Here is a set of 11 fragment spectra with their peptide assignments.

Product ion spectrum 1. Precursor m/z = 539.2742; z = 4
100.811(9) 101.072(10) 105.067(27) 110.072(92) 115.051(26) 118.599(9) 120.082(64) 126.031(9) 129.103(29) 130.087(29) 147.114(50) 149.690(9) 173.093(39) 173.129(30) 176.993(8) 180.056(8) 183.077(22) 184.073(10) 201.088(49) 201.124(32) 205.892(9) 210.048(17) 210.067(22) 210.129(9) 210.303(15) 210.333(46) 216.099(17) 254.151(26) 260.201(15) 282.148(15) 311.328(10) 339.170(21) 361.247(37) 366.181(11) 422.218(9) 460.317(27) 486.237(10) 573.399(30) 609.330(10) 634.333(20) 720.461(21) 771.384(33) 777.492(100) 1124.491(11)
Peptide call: GGSQSLIHSLNFAAHMDQLK - 0.90
Mods: none | Matched intensity: 34% | Backbone bonds with an ion: 5 of 19 | Source protein: Protein DltD (dltD, P39578) | Location: 99-118
Interpreted peaks:
100.811(9)(none) 101.072(10)(Imm-Q) 105.067(27)(none) 110.072(92)(Imm-H) 115.051(26)(b2) 118.599(9)(none) 120.082(64)(Imm-F) 126.031(9)(none) 129.103(29)(y1-18) 130.087(29)(y1-17) 147.114(50)(y1) 149.690(9)(none) 173.093(39)(none) 173.129(30)(none) 176.993(8)(none) 180.056(8)(none) 183.077(22)(none) 184.073(10)(b3-18) 201.088(49)(none) 201.124(32)(none) 205.892(9)(none) 210.048(17)(none) 210.067(22)(none) 210.129(9)(none) 210.303(15)(none) 210.333(46)(none) 216.099(17)(none) 254.151(26)(none) 260.201(15)(y2) 282.148(15)(none) 311.328(10)(none) 339.170(21)(none) 361.247(37)(none) 366.181(11)(none) 422.218(9)(none) 460.317(27)(none) 486.237(10)(none) 573.399(30)(none) 609.330(10)(none) 634.333(20)(y5) 720.461(21)(none) 771.384(33)(y6) 777.492(100)(none) 1124.491(11)(none)

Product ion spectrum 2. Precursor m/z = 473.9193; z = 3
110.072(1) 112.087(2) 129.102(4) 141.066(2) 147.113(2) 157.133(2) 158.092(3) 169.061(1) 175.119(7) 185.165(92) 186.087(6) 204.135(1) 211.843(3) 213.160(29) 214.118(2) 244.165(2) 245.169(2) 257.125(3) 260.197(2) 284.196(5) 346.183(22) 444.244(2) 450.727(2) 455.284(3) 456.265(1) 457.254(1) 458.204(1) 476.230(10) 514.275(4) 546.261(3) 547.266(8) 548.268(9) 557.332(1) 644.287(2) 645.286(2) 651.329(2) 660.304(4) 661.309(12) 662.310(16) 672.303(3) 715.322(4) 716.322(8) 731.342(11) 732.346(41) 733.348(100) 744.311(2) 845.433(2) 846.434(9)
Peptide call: KESVIGQSQTGTGK - 0.90
Mods: none | Matched intensity: 5% | Backbone bonds with an ion: 4 of 13 | Source protein: DEAD-box ATP-dependent RNA helicase CshB (cshB, P54475) | Location: 41-54
Interpreted peaks:
110.072(1)(none) 112.087(2)(none) 129.102(4)(y1-18) 141.066(2)(none) 147.113(2)(y1) 157.133(2)(none) 158.092(3)(none) 169.061(1)(none) 175.119(7)(none) 185.165(92)(none) 186.087(6)(none) 204.135(1)(y2) 211.843(3)(none) 213.160(29)(none) 214.118(2)(none) 244.165(2)(none) 245.169(2)(none) 257.125(3)(none) 260.197(2)(none) 284.196(5)(none) 346.183(22)(none) 444.244(2)(b4) 450.727(2)(none) 455.284(3)(none) 456.265(1)(none) 457.254(1)(none) 458.204(1)(none) 476.230(10)(none) 514.275(4)(none) 546.261(3)(none) 547.266(8)(none) 548.268(9)(none) 557.332(1)(b5) 644.287(2)(none) 645.286(2)(none) 651.329(2)(none) 660.304(4)(none) 661.309(12)(y7-17) 662.310(16)(none) 672.303(3)(none) 715.322(4)(none) 716.322(8)(none) 731.342(11)(none) 732.346(41)(none) 733.348(100)(none) 744.311(2)(none) 845.433(2)(none) 846.434(9)(none)

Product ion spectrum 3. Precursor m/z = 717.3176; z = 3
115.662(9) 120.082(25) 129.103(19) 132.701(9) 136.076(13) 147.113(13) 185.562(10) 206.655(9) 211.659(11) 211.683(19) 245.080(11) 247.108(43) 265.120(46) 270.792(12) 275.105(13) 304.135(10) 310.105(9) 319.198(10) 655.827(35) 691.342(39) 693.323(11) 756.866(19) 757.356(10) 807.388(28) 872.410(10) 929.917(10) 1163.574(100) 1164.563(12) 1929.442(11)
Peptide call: EYDETMAFPSDRYPETAK - 0.90
Mods: none | Matched intensity: 66% | Backbone bonds with an ion: 7 of 17 | Source protein: DNA-entry nuclease (nucA, P12667) | Location: 40-57
Interpreted peaks:
115.662(9)(none) 120.082(25)(Imm-F) 129.103(19)(y1-18) 132.701(9)(none) 136.076(13)(Imm-Y) 147.113(13)(y1) 185.562(10)(none) 206.655(9)(none) 211.659(11)(none) 211.683(19)(none) 245.080(11)(internal DE) 247.108(43)(none) 265.120(46)(a2) 270.792(12)(none) 275.105(13)(b2-18) 304.135(10)(internal TMA) 310.105(9)(none) 319.198(10)(y3) 655.827(35)(y11^2) 691.342(39)(y12^2) 693.323(11)(none) 756.866(19)(y13^2) 757.356(10)(none) 807.388(28)(y14^2) 872.410(10)(none) 929.917(10)(none) 1163.574(100)(y10) 1164.563(12)(none) 1929.442(11)(none)

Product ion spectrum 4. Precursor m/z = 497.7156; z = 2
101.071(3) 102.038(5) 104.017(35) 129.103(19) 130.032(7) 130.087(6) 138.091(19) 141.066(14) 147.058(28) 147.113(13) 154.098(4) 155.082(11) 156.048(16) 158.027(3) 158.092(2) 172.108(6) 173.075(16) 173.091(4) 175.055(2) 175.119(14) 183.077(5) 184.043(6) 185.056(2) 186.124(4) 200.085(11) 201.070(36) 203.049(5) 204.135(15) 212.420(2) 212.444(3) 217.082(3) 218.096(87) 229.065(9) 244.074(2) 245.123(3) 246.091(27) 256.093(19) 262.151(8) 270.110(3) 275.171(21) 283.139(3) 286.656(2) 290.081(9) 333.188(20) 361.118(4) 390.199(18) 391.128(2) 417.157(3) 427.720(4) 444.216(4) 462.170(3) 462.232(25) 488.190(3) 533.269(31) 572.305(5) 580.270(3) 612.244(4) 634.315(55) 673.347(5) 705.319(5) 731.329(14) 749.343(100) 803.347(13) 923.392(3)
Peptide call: AC[+71.0371]DTAEASR - 0.90
Source protein: Molybdopterin molybdenumtransferase (moeA, O31703) | Location: 64-72
Interpreted peaks:
101.071(3)(none) 102.038(5)(none) 104.017(35)(none) 129.103(19)(none) 130.032(7)(none) 130.087(6)(none) 138.091(19)(none) 141.066(14)(none) 147.058(28)(none) 147.113(13)(none) 154.098(4)(none) 155.082(11)(internal TA-18) 156.048(16)(none) 158.027(3)(none) 158.092(2)(y1-17) 172.108(6)(none) 173.075(16)(none) 173.091(4)(internal TA) 175.055(2)(none) 175.119(14)(y1) 183.077(5)(none) 184.043(6)(none) 185.056(2)(none) 186.124(4)(none) 200.085(11)(none) 201.070(36)(none) 203.049(5)(none) 204.135(15)(none) 212.420(2)(none) 212.444(3)(none) 217.082(3)(internal DT) 218.096(87)(a2) 229.065(9)(none) 244.074(2)(none) 245.123(3)(y2-17) 246.091(27)(b2) 256.093(19)(none) 262.151(8)(y2) 270.110(3)(none) 275.171(21)(none) 283.139(3)(none) 286.656(2)(none) 290.081(9)(internal C[+71.0371]D) 333.188(20)(y3) 361.118(4)(b3) 390.199(18)(none) 391.128(2)(internal C[+71.0371]DT) 417.157(3)(none) 427.720(4)(none) 444.216(4)(y4-18) 462.170(3)(b4) 462.232(25)(y4) 488.190(3)(none) 533.269(31)(y5) 572.305(5)(none) 580.270(3)(none) 612.244(4)(none) 634.315(55)(y6) 673.347(5)(none) 705.319(5)(none) 731.329(14)(y7-18) 749.343(100)(y7) 803.347(13)(none) 923.392(3)(y8)

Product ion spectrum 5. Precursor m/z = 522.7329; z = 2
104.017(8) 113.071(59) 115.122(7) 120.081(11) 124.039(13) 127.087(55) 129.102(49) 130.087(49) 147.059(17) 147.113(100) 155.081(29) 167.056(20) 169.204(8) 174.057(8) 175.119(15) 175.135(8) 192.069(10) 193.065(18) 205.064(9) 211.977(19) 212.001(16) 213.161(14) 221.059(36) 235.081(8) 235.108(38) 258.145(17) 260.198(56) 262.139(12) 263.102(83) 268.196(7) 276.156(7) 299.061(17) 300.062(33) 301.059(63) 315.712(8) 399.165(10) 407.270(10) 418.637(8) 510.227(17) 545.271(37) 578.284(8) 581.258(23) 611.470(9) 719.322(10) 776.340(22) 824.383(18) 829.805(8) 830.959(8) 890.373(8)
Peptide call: GPNGC[+71.0371]PWDK - 0.90
Source protein: Uncharacterized protein YabN (yabN, P37556) | Location: 245-253
Interpreted peaks:
104.017(8)(none) 113.071(59)(none) 115.122(7)(none) 120.081(11)(none) 124.039(13)(none) 127.087(55)(a2) 129.102(49)(y1-18) 130.087(49)(y1-17) 147.059(17)(none) 147.113(100)(y1) 155.081(29)(b2) 167.056(20)(none) 169.204(8)(none) 174.057(8)(none) 175.119(15)(none) 175.135(8)(none) 192.069(10)(none) 193.065(18)(none) 205.064(9)(none) 211.977(19)(none) 212.001(16)(none) 213.161(14)(none) 221.059(36)(none) 235.081(8)(none) 235.108(38)(none) 258.145(17)(none) 260.198(56)(none) 262.139(12)(y2) 263.102(83)(none) 268.196(7)(none) 276.156(7)(none) 299.061(17)(none) 300.062(33)(none) 301.059(63)(none) 315.712(8)(none) 399.165(10)(internal PWD) 407.270(10)(none) 418.637(8)(none) 510.227(17)(none) 545.271(37)(y4) 578.284(8)(none) 581.258(23)(none) 611.470(9)(none) 719.322(10)(y5) 776.340(22)(y6) 824.383(18)(none) 829.805(8)(none) 830.959(8)(none) 890.373(8)(y7)

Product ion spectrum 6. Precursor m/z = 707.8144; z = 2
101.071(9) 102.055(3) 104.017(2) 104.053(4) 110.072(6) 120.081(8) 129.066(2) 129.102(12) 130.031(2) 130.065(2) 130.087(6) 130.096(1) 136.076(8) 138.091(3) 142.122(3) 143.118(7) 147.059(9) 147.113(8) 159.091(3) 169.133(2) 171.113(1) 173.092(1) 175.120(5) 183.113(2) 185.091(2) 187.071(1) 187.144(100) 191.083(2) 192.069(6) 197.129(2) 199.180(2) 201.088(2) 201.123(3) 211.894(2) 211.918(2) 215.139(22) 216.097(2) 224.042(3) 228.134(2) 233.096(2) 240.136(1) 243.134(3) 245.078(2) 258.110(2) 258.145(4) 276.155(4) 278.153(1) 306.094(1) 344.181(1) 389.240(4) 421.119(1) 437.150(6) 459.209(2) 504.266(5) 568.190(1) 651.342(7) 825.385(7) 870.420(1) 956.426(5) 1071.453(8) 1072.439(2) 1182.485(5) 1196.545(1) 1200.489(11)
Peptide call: TLEDMC[+71.0371]FDIEK - 0.90
Source protein: Transcriptional repressor NrdR (nrdR, Q45549) | Location: 83-93
Interpreted peaks:
101.071(9)(none) 102.055(3)(Imm-E) 104.017(2)(none) 104.053(4)(Imm-M) 110.072(6)(none) 120.081(8)(Imm-F) 129.066(2)(none) 129.102(12)(y1-18) 130.031(2)(none) 130.065(2)(none) 130.087(6)(y1-17) 130.096(1)(none) 136.076(8)(none) 138.091(3)(none) 142.122(3)(none) 143.118(7)(none) 147.059(9)(none) 147.113(8)(y1) 159.091(3)(none) 169.133(2)(none) 171.113(1)(none) 173.092(1)(none) 175.120(5)(none) 183.113(2)(none) 185.091(2)(none) 187.071(1)(none) 187.144(100)(a2) 191.083(2)(none) 192.069(6)(none) 197.129(2)(b2-18) 199.180(2)(none) 201.088(2)(none) 201.123(3)(none) 211.894(2)(none) 211.918(2)(none) 215.139(22)(b2) 216.097(2)(none) 224.042(3)(none) 228.134(2)(none) 233.096(2)(none) 240.136(1)(none) 243.134(3)(internal LE) 245.078(2)(internal ED) 258.110(2)(none) 258.145(4)(y2-18) 276.155(4)(y2) 278.153(1)(none) 306.094(1)(internal MC[+71.0371]) 344.181(1)(b3) 389.240(4)(y3) 421.119(1)(internal DMC[+71.0371]) 437.150(6)(internal C[+71.0371]FD) 459.209(2)(b4) 504.266(5)(y4) 568.190(1)(internal DMC[+71.0371]F) 651.342(7)(y5) 825.385(7)(y6) 870.420(1)(none) 956.426(5)(y7) 1071.453(8)(y8) 1072.439(2)(none) 1182.485(5)(y9-18) 1196.545(1)(none) 1200.489(11)(y9)

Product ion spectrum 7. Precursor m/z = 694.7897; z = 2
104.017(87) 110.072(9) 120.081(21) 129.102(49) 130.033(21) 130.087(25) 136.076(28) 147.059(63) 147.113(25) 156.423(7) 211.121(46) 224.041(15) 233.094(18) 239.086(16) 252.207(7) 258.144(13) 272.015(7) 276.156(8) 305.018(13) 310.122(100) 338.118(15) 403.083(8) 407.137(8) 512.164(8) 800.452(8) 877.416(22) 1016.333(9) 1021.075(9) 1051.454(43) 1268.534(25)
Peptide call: C[+71.0371]YC[+71.0371]TEEELEK - 0.90
Source protein: Glutamate--tRNA ligase (gltX, P22250) | Location: 108-117
Interpreted peaks:
104.017(87)(none) 110.072(9)(none) 120.081(21)(none) 129.102(49)(y1-18) 130.033(21)(none) 130.087(25)(y1-17) 136.076(28)(Imm-Y) 147.059(63)(a1) 147.113(25)(y1) 156.423(7)(none) 211.121(46)(none) 224.041(15)(none) 233.094(18)(none) 239.086(16)(none) 252.207(7)(none) 258.144(13)(y2-18) 272.015(7)(none) 276.156(8)(y2) 305.018(13)(none) 310.122(100)(a2) 338.118(15)(b2) 403.083(8)(none) 407.137(8)(none) 512.164(8)(b3) 800.452(8)(none) 877.416(22)(y7) 1016.333(9)(none) 1021.075(9)(none) 1051.454(43)(y8) 1268.534(25)(none)

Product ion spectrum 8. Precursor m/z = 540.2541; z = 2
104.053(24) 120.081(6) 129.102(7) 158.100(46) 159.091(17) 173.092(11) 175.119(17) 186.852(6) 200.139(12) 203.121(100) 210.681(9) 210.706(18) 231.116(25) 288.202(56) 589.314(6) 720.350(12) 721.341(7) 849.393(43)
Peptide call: MVEMWDLR - 0.99
Mods: none | Matched intensity: 71% | Backbone bonds with an ion: 5 of 7 | Source protein: High-affinity zinc uptake system ATP-binding protein ZnuC (znuC, O34946) | Location: 124-131
Interpreted peaks:
104.053(24)(Imm-M) 120.081(6)(none) 129.102(7)(none) 158.100(46)(none) 159.091(17)(Imm-W) 173.092(11)(none) 175.119(17)(y1) 186.852(6)(none) 200.139(12)(none) 203.121(100)(a2) 210.681(9)(none) 210.706(18)(none) 231.116(25)(b2) 288.202(56)(y2) 589.314(6)(y4) 720.350(12)(y5) 721.341(7)(none) 849.393(43)(y6)

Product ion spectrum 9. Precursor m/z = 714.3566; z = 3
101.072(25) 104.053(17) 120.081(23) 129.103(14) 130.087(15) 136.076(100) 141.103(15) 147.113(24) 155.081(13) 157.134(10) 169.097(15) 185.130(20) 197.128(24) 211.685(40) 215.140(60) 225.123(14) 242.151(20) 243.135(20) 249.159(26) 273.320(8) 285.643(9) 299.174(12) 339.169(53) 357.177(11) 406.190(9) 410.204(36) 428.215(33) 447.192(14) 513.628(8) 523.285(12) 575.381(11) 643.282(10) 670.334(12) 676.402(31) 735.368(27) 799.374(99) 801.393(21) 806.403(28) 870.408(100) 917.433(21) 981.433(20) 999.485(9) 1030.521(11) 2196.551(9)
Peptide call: EINALEFAAALQAGVDM[Oxidation]AYK - 0.90
Mods: oxidation on M17 | Matched intensity: 74% | Backbone bonds with an ion: 9 of 19 | Source protein: Protein YloV (yloV, O34751) | Location: 104-123
Interpreted peaks:
101.072(25)(Imm-Q) 104.053(17)(Imm-M) 120.081(23)(Imm-F) 129.103(14)(y1-18) 130.087(15)(y1-17) 136.076(100)(Imm-Y) 141.103(15)(none) 147.113(24)(y1) 155.081(13)(none) 157.134(10)(internal AL-28) 169.097(15)(none) 185.130(20)(internal AL) 197.128(24)(none) 211.685(40)(none) 215.140(60)(a2) 225.123(14)(b2-18) 242.151(20)(internal LQ) 243.135(20)(b2) 249.159(26)(none) 273.320(8)(none) 285.643(9)(none) 299.174(12)(internal INA) 339.169(53)(b3-18) 357.177(11)(b3) 406.190(9)(none) 410.204(36)(b4-18) 428.215(33)(b4) 447.192(14)(none) 513.628(8)(none) 523.285(12)(b5-18) 575.381(11)(none) 643.282(10)(y5) 670.334(12)(b6) 676.402(31)(none) 735.368(27)(y7-64) 799.374(99)(y7) 801.393(21)(none) 806.403(28)(y8-64) 870.408(100)(y8) 917.433(21)(none) 981.433(20)(y9-17) 999.485(9)(none) 1030.521(11)(b10) 2196.551(9)(none)

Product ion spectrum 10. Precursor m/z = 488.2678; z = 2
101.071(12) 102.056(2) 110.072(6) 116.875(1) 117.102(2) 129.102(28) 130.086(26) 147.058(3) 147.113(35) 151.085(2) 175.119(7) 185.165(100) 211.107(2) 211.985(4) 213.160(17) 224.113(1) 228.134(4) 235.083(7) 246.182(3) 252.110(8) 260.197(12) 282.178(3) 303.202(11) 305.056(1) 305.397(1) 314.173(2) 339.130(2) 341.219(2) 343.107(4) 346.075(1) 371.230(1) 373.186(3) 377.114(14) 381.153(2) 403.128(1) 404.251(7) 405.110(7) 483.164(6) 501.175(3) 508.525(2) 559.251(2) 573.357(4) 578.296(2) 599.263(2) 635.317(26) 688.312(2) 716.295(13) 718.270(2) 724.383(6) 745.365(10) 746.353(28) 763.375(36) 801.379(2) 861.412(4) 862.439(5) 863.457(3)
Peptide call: LVQGC[+71.0371]TGVK - 0.90
Source protein: DNA polymerase III PolC-type (polC, P13267) | Location: 1029-1037
Interpreted peaks:
101.071(12)(Imm-Q) 102.056(2)(none) 110.072(6)(none) 116.875(1)(none) 117.102(2)(none) 129.102(28)(y1-18) 130.086(26)(y1-17) 147.058(3)(none) 147.113(35)(y1) 151.085(2)(none) 175.119(7)(none) 185.165(100)(a2) 211.107(2)(none) 211.985(4)(none) 213.160(17)(b2) 224.113(1)(none) 228.134(4)(internal VQ) 235.083(7)(none) 246.182(3)(y2) 252.110(8)(none) 260.197(12)(none) 282.178(3)(none) 303.202(11)(y3) 305.056(1)(none) 305.397(1)(none) 314.173(2)(none) 339.130(2)(none) 341.219(2)(b3) 343.107(4)(none) 346.075(1)(none) 371.230(1)(none) 373.186(3)(y7-18^2) 377.114(14)(none) 381.153(2)(none) 403.128(1)(none) 404.251(7)(y4) 405.110(7)(none) 483.164(6)(none) 501.175(3)(none) 508.525(2)(none) 559.251(2)(none) 573.357(4)(none) 578.296(2)(y5) 599.263(2)(none) 635.317(26)(y6) 688.312(2)(none) 716.295(13)(none) 718.270(2)(none) 724.383(6)(none) 745.365(10)(y7-18) 746.353(28)(y7-17) 763.375(36)(y7) 801.379(2)(none) 861.412(4)(none) 862.439(5)(y8) 863.457(3)(none)

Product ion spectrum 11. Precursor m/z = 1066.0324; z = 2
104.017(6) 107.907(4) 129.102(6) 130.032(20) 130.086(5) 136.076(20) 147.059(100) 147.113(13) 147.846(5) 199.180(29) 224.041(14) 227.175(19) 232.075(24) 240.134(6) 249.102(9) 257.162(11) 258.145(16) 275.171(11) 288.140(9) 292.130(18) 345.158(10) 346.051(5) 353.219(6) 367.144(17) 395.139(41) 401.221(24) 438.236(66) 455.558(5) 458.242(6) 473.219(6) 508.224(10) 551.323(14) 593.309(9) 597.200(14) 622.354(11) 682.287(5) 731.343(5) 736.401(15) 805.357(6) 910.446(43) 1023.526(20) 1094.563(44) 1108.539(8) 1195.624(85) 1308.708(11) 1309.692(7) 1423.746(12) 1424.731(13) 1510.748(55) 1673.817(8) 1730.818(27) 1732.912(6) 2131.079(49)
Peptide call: ILC[+71.0371]GYSDITALC[+71.0371]NAIYQK - 0.90
Source protein: Putative carboxypeptidase YocD (yocD, O35046) | Location: 106-123
Interpreted peaks:
104.017(6)(none) 107.907(4)(none) 129.102(6)(y1-18) 130.032(20)(none) 130.086(5)(y1-17) 136.076(20)(Imm-Y) 147.059(100)(none) 147.113(13)(y1) 147.846(5)(none) 199.180(29)(a2) 224.041(14)(none) 227.175(19)(b2) 232.075(24)(internal C[+71.0371]G) 240.134(6)(none) 249.102(9)(none) 257.162(11)(y2-18) 258.145(16)(y2-17) 275.171(11)(y2) 288.140(9)(internal LC[+71.0371]) 292.130(18)(internal YQ) 345.158(10)(internal LC[+71.0371]G) 346.051(5)(none) 353.219(6)(none) 367.144(17)(none) 395.139(41)(internal C[+71.0371]GY) 401.221(24)(b3) 438.236(66)(y3) 455.558(5)(none) 458.242(6)(b4) 473.219(6)(internal ALC[+71.0371]N) 508.224(10)(internal LC[+71.0371]GY) 551.323(14)(y4) 593.309(9)(none) 597.200(14)(none) 622.354(11)(y5) 682.287(5)(none) 731.343(5)(none) 736.401(15)(y6) 805.357(6)(b7-18) 910.446(43)(y7) 1023.526(20)(y8) 1094.563(44)(y9) 1108.539(8)(b10) 1195.624(85)(y10) 1308.708(11)(y11) 1309.692(7)(none) 1423.746(12)(y12) 1424.731(13)(none) 1510.748(55)(y13) 1673.817(8)(y14) 1730.818(27)(y15) 1732.912(6)(none) 2131.079(49)(none)

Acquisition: The sample material stems from Bacillus subtilis subsp. subtilis str. 168. The peptides come from proteins digested with trypsin. Instrument: Q Exactive.